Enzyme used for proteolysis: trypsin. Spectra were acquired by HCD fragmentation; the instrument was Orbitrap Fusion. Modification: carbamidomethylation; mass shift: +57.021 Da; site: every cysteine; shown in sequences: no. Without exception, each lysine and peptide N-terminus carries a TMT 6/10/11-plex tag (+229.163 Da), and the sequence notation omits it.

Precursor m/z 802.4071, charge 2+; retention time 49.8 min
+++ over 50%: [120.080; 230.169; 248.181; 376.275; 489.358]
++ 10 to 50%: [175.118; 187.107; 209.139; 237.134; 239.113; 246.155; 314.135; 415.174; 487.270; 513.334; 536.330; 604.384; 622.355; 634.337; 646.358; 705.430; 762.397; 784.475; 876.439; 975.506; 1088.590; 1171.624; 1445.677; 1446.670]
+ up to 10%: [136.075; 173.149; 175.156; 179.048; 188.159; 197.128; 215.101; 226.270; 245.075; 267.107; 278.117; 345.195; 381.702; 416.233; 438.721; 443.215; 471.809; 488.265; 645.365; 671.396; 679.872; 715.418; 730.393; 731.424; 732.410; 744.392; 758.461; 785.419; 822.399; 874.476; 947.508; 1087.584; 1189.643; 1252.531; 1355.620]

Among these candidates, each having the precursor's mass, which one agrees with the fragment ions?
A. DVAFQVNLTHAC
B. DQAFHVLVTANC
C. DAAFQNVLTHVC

Best fit: C
Per candidate, the matched b and y ions number 2 for A, 2 for B and 12 for C.

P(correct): 0.99
Assignments:
- 179.048: y1
- 278.117: y2
- 415.174: y3
- 345.195: b1
- 416.233: b2
- 487.270: b3
- 634.337: b4
- 762.397: b5
- 876.439: b6
- 975.506: b7
- 1088.590: b8
- 1189.643: b9
- 744.392: b5-18
- 1171.624: b9-18
- 947.508: a7
- 120.080: imm(F)
- 230.169: intact tag